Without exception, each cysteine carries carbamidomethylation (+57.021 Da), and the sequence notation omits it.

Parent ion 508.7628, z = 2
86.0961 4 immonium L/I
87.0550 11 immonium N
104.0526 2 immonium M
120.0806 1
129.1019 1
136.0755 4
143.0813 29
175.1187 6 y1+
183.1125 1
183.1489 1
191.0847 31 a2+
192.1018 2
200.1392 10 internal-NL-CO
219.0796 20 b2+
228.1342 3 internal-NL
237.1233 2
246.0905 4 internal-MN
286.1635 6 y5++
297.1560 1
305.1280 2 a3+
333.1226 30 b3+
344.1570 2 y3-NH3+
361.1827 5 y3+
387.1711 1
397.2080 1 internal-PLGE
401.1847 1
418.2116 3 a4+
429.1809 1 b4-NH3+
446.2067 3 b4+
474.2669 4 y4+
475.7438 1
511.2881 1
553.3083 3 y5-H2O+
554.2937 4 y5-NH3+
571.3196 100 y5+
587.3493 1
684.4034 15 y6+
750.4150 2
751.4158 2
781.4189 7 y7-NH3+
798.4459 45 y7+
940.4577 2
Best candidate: SMNLPLGER
Probability: 99%
Modified residues: none; Intensity explained: 86%; Bond coverage: 6 of 8; Neutral mass: 1015.511 Da; Termini: one end was not made by the enzyme

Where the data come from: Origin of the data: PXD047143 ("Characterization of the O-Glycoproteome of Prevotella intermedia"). The sample analysed here came from Prevotella intermedia ATCC 25611 = DSM 20706. Sample conditions: strain: ATCC 25611. Enzyme used for proteolysis: trypsin. The peptides were measured on Orbitrap Fusion Lumos.